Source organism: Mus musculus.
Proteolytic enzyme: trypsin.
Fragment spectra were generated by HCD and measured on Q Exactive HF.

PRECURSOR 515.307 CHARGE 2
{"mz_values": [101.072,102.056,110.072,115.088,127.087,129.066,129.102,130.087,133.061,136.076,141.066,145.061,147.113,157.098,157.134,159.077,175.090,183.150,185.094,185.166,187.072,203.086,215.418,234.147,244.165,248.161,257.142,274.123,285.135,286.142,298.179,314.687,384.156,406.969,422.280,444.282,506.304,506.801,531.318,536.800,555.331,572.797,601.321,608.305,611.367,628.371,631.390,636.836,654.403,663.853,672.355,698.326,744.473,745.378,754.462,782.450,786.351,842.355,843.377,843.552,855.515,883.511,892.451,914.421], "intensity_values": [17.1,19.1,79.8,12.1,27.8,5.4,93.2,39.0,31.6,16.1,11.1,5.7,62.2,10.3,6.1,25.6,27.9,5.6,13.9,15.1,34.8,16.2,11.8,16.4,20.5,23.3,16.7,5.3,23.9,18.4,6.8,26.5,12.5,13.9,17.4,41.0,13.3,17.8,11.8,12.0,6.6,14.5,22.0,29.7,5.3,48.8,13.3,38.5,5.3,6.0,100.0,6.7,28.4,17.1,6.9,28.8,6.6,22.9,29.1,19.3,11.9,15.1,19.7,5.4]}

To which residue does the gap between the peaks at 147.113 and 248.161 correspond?
It works out to 101.048, which fits threonine (T) (residue mass 101.048).

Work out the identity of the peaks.
y1-H2O (129.10), y1 (147.11), y1-NH3 (130.09), b2 (187.07), b7 (782.45), y6 (744.47), a2 (159.08), y2 (248.16), y7 (843.55), imm(E) (102.06), b3 (286.14), precursor-NH3²⁺ (506.80), y7²⁺ (422.28), imm(Q) (101.07), b8 (883.51), y5 (631.39), precursor-H2O²⁺ (506.30), a8 (855.52), a7 (754.46), b5 (555.33), b6 (654.40)

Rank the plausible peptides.
* GEVLRVQTK (near certain, 99%)

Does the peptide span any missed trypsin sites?
1 missed, following R5.

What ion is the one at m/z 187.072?
The peak at m/z 187.072 is assigned to b2, which represents the first 2 residues (GE), charge 1+.

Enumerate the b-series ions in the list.
b2, b3, b5, b6, b7 and b8.

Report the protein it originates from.
Actin-binding LIM protein 1 (Ablim1, Q8K4G5), residues 108 to 116 (not unique: other genes encoding it, 1).